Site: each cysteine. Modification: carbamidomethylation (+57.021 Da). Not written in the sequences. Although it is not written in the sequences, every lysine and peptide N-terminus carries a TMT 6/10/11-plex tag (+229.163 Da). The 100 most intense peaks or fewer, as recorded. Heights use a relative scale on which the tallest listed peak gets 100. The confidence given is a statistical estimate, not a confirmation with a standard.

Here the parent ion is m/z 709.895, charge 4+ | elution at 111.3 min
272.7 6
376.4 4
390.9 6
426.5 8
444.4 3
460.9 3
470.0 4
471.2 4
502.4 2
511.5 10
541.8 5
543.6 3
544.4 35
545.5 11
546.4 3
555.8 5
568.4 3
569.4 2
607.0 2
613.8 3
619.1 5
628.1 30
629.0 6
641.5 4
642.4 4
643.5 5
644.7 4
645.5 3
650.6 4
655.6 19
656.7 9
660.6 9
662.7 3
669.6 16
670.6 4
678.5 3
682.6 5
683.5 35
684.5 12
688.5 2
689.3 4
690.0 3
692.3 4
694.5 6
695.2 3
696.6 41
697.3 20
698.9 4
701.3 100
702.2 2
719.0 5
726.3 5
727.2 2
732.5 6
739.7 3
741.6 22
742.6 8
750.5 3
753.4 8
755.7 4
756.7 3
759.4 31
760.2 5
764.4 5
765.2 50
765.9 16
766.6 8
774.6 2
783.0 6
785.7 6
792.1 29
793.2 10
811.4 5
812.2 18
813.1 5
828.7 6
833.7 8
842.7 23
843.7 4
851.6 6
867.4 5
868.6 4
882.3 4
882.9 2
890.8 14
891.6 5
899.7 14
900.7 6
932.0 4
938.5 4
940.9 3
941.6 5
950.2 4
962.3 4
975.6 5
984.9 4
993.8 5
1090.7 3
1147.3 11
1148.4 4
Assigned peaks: 426.5 is b(7)++ or b(2)-H2O; 444.4 is b(2); 544.4 is y(3); 545.5 is y(3) 13C; 643.5 is y(4); 655.6 is y(10)++ or a(5); 669.6 is b(12)-H2O++; 683.5 is b(5); 684.5 is b(5) 13C; 741.6 is y(12)++; 792.1 is y(13)++; 842.7 is y(14)++; 851.6 is b(7); 890.8 is y(15)-H2O++; 899.7 is y(15)++; 938.5 is b(8); 1147.3 is b(21)++
What it could be:
- TLPAAPASTNTTATPSLTHMVPAK (99%)
PTMs: only the fixed ones | Theoretical neutral mass: 2835.5570 Da | Intensity explained: 29% | Bond coverage: 10 of 23 | Residues the ladder does not order: T1-L2, P3-A5, P6-A7, A13-M20, P22-K24

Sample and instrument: Organism(s): Homo sapiens. Cleaved with trypsin. Instrument: Orbitrap Fusion (fragmentation by CID). Fragment tolerance: 0.5 m/z.